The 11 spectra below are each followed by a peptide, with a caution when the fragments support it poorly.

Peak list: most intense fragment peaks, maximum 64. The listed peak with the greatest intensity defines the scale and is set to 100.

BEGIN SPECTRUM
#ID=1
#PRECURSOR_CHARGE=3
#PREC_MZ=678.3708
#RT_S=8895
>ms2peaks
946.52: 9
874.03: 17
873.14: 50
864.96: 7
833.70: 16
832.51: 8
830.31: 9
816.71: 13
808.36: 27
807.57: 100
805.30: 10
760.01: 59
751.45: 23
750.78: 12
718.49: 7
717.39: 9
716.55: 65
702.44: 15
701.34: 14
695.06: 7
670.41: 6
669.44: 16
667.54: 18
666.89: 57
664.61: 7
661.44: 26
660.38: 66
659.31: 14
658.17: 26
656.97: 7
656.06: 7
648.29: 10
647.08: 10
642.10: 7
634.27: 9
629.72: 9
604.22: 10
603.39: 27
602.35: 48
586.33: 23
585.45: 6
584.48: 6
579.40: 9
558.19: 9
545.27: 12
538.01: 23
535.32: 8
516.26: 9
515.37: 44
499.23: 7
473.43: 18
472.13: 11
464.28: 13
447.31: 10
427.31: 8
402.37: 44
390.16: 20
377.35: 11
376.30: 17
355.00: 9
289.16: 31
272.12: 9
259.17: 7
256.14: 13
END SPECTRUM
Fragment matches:
ion	m/z
y2+ +NR	289.16
y3+ +L	402.37
y4+ +I	515.37
y5+ +S	602.35
y6+ +V	701.34
b3+ +(+229.16)-N(+0.98)SL	545.27
b6+ +ISS	832.51
b8++ +LE	538.01
b10++ +EE	666.89
b11++ +V	716.55
b12++ +S	760.01
b13++ +I	816.71
b14++ +L	873.14
y2-NH3+	272.12
y5-H2O+	584.48
b13-H2O++	807.57
y4+ iso1	516.26
Candidate peptides:
1. (+229.16)-N(+0.98)SLISSLEEEVSILNR	almost certain
Modified residues: a TMT 6/10/11-plex tag on the N-terminus and deamidation on N1

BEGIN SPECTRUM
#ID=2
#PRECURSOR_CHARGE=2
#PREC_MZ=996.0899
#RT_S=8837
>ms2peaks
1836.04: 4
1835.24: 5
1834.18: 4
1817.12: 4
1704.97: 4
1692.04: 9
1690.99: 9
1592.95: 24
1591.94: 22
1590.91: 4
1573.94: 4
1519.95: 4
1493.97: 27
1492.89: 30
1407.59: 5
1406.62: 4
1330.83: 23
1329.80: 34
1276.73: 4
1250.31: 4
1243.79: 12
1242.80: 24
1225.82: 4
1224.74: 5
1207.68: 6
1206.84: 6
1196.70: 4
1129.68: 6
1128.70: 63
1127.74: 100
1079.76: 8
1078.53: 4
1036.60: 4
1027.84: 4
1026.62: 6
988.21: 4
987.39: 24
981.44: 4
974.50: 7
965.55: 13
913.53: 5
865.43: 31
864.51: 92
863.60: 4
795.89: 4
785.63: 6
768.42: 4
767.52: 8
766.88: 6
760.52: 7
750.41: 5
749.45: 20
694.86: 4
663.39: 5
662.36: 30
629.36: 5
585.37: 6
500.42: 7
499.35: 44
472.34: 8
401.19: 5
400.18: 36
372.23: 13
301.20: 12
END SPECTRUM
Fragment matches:
ion	m/z
y4+	472.34
y5+ +I	585.37
y7+ +SI	785.63
y8+ +Q	913.53
y9+ +I	1026.62
y10+ +T	1127.74
y11+ +N(+0.98)	1242.80
y12+ +S	1329.80
y13+ +Y	1492.89
y14+ +V	1591.94
y15+ +V	1690.99
b1+ +(+229.16)-A	301.20
b2+ +V	400.18
b3+ +V	499.35
b4+ +Y	662.36
b5+ +S	749.45
b6+ +N(+0.98)	864.51
b7+ +T	965.55
b8+ +I	1078.53
b12+	1519.95
b13+ +A	1590.91
b15+ +II	1817.12
y7-H2O+	767.52
y11-H2O+	1224.74
b10-NH3+	1276.73
a2+	372.23
precursor-H2O++	987.39
b3+ iso1	500.42
b4+ iso1	663.39
b5+ iso1	750.41
b6+ iso1	865.43
y10+ iso1	1128.70
y11+ iso1	1243.79
y12+ iso1	1330.83
y13+ iso1	1493.97
y14+ iso1	1592.95
y15+ iso1	1692.04
Candidate peptides:
1. (+229.16)-AVVYSN(+0.98)TIQSIIAIIR	almost certain
Modified residues: a TMT 6/10/11-plex tag on the N-terminus and deamidation on N6

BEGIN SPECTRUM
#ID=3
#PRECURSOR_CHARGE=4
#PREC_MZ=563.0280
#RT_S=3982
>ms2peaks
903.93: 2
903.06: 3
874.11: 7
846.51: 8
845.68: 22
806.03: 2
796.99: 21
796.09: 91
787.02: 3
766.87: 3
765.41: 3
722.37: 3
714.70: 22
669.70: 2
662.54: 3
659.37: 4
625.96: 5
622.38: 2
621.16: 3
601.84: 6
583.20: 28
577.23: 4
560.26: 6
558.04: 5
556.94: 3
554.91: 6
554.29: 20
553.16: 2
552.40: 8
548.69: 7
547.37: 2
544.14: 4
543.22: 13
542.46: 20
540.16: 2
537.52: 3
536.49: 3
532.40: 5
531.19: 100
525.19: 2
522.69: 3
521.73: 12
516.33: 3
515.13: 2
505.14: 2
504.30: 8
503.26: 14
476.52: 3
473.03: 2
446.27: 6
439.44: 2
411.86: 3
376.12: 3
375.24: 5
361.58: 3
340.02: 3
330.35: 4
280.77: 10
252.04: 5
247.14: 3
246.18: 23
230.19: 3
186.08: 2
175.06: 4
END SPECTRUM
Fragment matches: -
Candidate peptides: no confident match

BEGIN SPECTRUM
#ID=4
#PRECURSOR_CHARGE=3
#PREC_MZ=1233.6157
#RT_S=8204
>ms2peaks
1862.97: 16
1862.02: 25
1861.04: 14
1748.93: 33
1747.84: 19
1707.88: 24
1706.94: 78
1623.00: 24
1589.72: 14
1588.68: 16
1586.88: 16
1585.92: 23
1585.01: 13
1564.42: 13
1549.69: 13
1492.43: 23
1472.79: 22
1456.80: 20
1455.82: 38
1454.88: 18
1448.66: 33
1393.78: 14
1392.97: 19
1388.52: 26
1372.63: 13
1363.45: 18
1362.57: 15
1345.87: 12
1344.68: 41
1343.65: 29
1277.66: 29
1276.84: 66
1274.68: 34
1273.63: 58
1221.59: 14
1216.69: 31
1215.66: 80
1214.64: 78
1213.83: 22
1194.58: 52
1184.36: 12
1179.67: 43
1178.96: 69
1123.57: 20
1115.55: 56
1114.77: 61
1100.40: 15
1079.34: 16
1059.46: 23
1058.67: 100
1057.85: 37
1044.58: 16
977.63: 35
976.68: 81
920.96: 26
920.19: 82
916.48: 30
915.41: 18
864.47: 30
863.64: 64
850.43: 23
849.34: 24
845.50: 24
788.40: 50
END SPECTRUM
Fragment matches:
ion	m/z
y8+	915.41
y11+ +PSD	1214.64
y12+ +E	1343.65
y14+ +IQ	1585.01
y15+ +Y	1747.84
y16+ +I	1861.04
b5+	788.40
b6+ +Q	916.48
b10+	1362.57
b12+ +PE	1588.68
b13++ +H	863.64
b14++ +I	920.19
b15++ +I	976.68
b16++ +Y	1057.85
b17++ +I	1114.77
b18++ +Q	1178.96
b22++	1392.97
b10-H2O+	1344.68
b10-H2O+ iso1	1345.87
b12+ iso1	1589.72
Candidate peptides:
1. (+229.16)-NMVVN(+0.98)QAQSC(+57.02)PEHIIYIQEPSDVVNSLDLR	more likely than not
2. (+229.16)-N(+0.98)MVVNQAQSC(+57.02)PEHIIYIQEPSDVVNSLDLR	less likely

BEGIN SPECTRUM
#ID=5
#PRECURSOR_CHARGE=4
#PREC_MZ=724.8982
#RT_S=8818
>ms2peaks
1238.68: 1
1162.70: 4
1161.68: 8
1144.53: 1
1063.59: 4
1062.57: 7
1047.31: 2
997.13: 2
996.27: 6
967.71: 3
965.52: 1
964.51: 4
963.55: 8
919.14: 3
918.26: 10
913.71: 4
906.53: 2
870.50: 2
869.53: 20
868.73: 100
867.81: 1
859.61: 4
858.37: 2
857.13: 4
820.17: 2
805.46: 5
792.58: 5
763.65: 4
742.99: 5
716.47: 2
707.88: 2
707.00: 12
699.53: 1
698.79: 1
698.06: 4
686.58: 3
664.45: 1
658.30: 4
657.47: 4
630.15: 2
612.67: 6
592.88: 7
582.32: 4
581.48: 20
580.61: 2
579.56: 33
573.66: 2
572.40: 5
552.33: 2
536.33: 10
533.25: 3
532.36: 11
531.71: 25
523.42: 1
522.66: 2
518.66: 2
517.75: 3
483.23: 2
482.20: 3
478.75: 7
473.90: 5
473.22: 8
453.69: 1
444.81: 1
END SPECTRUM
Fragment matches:
ion	m/z
y8++	536.33
y9++ +L	592.88
y10++ +E	657.47
y11++ +V	707.00
y12++ +L	763.65
y14++ +PI	868.73
y14+++	579.56
y15++ +V	918.26
y16++ +V	967.71
y17++ +G	996.27
b5+	805.46
b7+ +TG	963.55
b8+ +V	1062.57
b8++	531.71
b9+ +V	1161.68
b9++	581.48
b11++ +PI	686.58
b12++ +L	742.99
b13++ +V	792.58
b14++ +E	857.13
b15++ +L	913.71
b7+ iso1	964.51
b8+ iso1	1063.59
b9+ iso1	1162.70
Candidate peptides:
1. (+229.16)-GEELFTGVVPILVELDGDVN(+0.98)GHK(+229.16)	highly likely
Modified residues: a TMT 6/10/11-plex tag on the N-terminus, deamidation on N20 and a TMT 6/10/11-plex tag on K23

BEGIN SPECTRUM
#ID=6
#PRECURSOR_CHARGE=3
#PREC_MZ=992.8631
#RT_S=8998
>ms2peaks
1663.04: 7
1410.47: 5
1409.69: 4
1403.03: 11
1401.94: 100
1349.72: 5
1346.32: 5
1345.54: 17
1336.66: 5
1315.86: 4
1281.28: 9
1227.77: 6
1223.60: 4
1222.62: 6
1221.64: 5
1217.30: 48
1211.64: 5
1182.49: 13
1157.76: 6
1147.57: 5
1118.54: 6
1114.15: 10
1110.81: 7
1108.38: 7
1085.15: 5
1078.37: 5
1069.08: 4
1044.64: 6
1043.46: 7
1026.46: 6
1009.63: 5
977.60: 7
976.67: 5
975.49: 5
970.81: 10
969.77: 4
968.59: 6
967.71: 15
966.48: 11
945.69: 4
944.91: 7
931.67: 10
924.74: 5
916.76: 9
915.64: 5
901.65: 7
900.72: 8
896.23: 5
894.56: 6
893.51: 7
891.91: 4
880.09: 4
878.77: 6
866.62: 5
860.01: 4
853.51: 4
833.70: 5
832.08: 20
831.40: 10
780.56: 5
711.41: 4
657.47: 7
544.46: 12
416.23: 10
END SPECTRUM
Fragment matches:
ion	m/z
y3+ +QIR	416.23
y4+ +Q	544.46
y5+ +L	657.47
y8+ +EEQ	1043.46
y10+ +AL	1227.77
y15++	878.77
b4+	780.56
b5+ +L	893.51
b8+ +SQI	1221.64
b9+ +Q	1349.72
b12+ +AQ(+0.98)I	1663.04
b12++	832.08
b15++ +SAL	967.71
b19++	1217.30
b20++ +Q	1281.28
b21++ +Q	1345.54
b22++ +I	1401.94
Candidate peptides:
1. (+229.16)-YC(+57.02)VQLSQIQAQ(+0.98)ISALEEQLQQIR	less likely
2. (+229.16)-YC(+57.02)VQLSQIQAQISALEEQ(+0.98)LQQIR	less likely
3. (+229.16)-YC(+57.02)VQLSQIQ(+0.98)AQISALEEQLQQIR	less likely
4. (+229.16)-YC(+57.02)VQLSQ(+0.98)IQAQISALEEQLQQIR	less likely

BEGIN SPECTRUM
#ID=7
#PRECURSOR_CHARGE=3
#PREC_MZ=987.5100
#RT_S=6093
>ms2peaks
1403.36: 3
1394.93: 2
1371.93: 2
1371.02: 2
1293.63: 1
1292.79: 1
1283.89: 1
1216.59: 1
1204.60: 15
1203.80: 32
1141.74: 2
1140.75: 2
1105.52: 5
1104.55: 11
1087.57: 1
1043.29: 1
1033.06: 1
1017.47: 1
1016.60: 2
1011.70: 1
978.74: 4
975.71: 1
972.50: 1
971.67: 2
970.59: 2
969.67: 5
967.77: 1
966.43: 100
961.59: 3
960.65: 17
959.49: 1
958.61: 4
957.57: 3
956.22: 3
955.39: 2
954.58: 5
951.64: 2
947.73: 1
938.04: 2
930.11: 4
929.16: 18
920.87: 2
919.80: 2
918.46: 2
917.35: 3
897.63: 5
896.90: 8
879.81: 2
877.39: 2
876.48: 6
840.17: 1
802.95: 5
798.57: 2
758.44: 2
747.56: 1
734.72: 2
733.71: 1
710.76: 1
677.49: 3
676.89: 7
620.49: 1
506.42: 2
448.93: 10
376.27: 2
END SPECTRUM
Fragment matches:
ion	m/z
y1+ +K(+229.16)	376.27
y3++ +YK(+229.16)	448.93
y4++ +D	506.42
y5+ +E	1140.75
y7++ +LV	676.89
y11++	929.16
b6+	876.48
b8+ +LN(+0.98)	1104.55
b15-H2O++	966.43
b6+ iso1	877.39
y5+ iso1	1141.74
Candidate peptides:
1. (+229.16)-TSQNSELN(+0.98)NM(+15.99)QDLVEDYK(+229.16)K(+229.16)	highly likely
Modified residues: a TMT 6/10/11-plex tag on the N-terminus, deamidation on N8, oxidation on M10, a TMT 6/10/11-plex tag on K18 and a TMT 6/10/11-plex tag on K19

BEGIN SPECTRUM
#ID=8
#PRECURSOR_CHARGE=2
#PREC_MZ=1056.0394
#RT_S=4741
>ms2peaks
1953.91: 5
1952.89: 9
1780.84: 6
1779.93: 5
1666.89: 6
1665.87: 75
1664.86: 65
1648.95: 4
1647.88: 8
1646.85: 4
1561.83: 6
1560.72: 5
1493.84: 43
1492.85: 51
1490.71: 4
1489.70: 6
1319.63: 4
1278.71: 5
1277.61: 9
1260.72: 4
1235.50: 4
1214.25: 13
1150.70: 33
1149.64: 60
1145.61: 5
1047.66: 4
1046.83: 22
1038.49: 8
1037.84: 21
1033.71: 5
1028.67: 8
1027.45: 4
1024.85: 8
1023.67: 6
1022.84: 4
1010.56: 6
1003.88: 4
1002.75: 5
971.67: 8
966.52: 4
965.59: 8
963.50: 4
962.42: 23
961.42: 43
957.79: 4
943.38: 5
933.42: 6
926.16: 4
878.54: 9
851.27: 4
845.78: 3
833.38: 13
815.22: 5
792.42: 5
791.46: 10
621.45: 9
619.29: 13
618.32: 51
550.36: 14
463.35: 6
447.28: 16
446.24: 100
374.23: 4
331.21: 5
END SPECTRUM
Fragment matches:
ion	m/z
y2+ +SK(+229.16)	463.35
y3+ +S	550.36
y4+ +A	621.45
y6+ +GL	791.46
y7+ +S	878.54
y8+ +S	965.59
y10+ +PS	1149.64
y11+ +Q	1277.61
y13+ +SQ	1492.85
y15+ +GD	1664.86
y16+ +N(+0.98)	1779.93
b1+ +(+229.16)-T	331.21
b2+ +N(+0.98)	446.24
b4+ +GD	618.32
b6+ +SQ	833.38
b7+ +Q	961.42
b9+ +PS	1145.61
b11+ +SS	1319.63
b13+ +GL	1489.70
b14+ +A	1560.72
b15+ +S	1647.88
y11-NH3+	1260.72
y15-H2O+	1646.85
b7-H2O+	943.38
a7+	933.42
precursor-H2O++	1046.83
b2+ iso1	447.28
b4+ iso1	619.29
y6+ iso1	792.42
b7+ iso1	962.42
y8+ iso1	966.52
y10+ iso1	1150.70
y11+ iso1	1278.71
b13+ iso1	1490.71
y13+ iso1	1493.84
b15+ iso1	1648.95
y15+ iso1	1665.87
y16+ iso1	1780.84
Candidate peptides:
1. (+229.16)-TN(+0.98)GDSQQPSSSGLASSK(+229.16) via the M+1 peak	highly likely
Modified residues: a TMT 6/10/11-plex tag on the N-terminus, deamidation on N2 and a TMT 6/10/11-plex tag on K17

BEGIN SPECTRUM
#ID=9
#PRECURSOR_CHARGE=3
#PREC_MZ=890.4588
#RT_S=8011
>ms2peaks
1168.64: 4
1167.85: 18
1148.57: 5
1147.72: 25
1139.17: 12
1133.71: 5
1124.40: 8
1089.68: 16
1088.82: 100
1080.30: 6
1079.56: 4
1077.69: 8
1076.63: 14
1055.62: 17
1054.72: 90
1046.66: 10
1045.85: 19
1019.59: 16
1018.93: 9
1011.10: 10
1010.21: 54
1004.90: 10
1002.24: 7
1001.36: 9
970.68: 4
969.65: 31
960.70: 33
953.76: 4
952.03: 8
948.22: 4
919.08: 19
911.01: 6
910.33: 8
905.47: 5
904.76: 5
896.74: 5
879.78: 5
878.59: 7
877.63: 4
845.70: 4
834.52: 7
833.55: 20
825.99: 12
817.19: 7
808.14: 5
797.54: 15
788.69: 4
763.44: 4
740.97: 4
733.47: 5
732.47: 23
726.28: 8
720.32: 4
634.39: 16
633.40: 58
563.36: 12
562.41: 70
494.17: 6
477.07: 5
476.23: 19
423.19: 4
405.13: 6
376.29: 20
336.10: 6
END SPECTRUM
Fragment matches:
ion	m/z
y1+ +K(+229.16)	376.29
y2+ +W	562.41
y3+ +A	633.40
y4+ +V	732.47
y5+ +T	833.55
y6+ +W	1019.59
y7+ +G	1076.63
y20++	1139.17
b5+	763.44
b13++	740.97
b14++ +L	797.54
b15++ +G	825.99
b17++ +WT	969.65
b18++ +V	1018.93
b19++ +A	1054.72
b20++ +W	1147.72
b17-H2O++	960.70
b18-H2O++	1010.21
a8+	1079.56
y2+ iso1	563.36
y3+ iso1	634.39
y4+ iso1	733.47
y7+ iso1	1077.69
Candidate peptides:
1. (+229.16)-YDSAPATD(+57.02)GSGTALGWTVAWK(+229.16)	about even
2. (+229.16)-YD(+57.02)SAPATDGSGTALGWTVAWK(+229.16)	less likely

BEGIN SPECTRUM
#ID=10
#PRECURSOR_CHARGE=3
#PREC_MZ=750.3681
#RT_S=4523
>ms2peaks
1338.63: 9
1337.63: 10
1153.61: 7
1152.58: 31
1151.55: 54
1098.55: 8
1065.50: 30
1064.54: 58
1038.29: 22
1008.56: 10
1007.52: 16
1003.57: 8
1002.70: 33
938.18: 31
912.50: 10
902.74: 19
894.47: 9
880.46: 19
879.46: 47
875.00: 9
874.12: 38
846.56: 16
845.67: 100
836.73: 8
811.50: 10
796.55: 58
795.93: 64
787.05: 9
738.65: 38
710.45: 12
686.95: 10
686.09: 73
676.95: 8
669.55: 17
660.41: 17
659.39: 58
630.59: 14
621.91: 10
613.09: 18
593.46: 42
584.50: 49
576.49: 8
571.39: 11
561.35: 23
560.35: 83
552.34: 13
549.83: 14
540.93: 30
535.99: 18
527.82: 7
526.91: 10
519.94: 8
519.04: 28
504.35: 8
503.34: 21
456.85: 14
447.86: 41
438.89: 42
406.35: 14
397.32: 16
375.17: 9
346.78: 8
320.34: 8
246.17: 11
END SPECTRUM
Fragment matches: -
Candidate peptides: no confident match

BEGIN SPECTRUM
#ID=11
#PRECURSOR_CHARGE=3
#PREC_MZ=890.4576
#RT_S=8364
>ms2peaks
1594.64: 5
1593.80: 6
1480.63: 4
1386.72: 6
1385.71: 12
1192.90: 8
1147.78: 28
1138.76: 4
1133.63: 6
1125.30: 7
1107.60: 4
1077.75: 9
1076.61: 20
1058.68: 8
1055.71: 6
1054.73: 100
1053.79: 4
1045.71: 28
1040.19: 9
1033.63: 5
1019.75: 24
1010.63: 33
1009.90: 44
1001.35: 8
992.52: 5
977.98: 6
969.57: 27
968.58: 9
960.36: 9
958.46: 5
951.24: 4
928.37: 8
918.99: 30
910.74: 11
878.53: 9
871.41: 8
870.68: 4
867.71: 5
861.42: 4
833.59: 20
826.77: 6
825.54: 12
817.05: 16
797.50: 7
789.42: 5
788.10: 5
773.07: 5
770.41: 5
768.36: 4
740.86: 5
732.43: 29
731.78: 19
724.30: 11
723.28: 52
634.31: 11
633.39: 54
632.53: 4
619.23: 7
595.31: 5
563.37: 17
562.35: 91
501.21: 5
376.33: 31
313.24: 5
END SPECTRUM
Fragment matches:
ion	m/z
y1+ +K(+229.16)	376.33
y2+ +W	562.35
y3+ +A	633.39
y4+ +V	732.43
y5+ +T	833.59
y7+ +GW	1076.61
y8++ +L	595.31
b4+	723.28
b7+ +PAT	992.52
b8+ +D	1107.60
b13+	1480.63
b13++	740.86
b14+ +L	1593.80
b14++	797.50
b16++ +GW	918.99
b17++ +T	969.57
b19++ +VA	1054.73
b20++ +W	1147.78
y7-H2O+	1058.68
y13-H2O++	773.07
b13-H2O++	731.78
b15-H2O++	817.05
b17-H2O++	960.36
b19-H2O++	1045.71
y18++ or b18-H2O++	1009.90
y2+ iso1	563.37
b4+ iso1	724.30
y7+ iso1	1077.75
b14+ iso1	1594.64
Candidate peptides:
1. (+229.16)-YD(+57.02)SAPATDGSGTALGWTVAWK(+229.16)	more likely than not

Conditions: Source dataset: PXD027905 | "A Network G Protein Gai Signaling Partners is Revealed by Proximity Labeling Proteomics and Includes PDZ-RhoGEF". Origin (species): Homo sapiens. The study used BioID2 proximity labeling in intact cells to find proteins that selectively interact with the GTP-bound (active) form of Gαi1. Biotinylated proteins from cells expressing BioID2-tagged Gαi1 constructs, including a constitutively active mutant, were compared by TMT 10-plex quantitative proteomics. All conditions are multiplexed in one pooled, fractionated sample. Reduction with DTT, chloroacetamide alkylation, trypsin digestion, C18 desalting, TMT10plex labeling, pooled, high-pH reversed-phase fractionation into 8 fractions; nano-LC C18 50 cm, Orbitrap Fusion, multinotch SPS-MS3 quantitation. Proteins were proteolysed with trypsin. Instrument: Orbitrap Fusion (fragmentation by CID). Fragment m/z values are accurate only to about 0.5.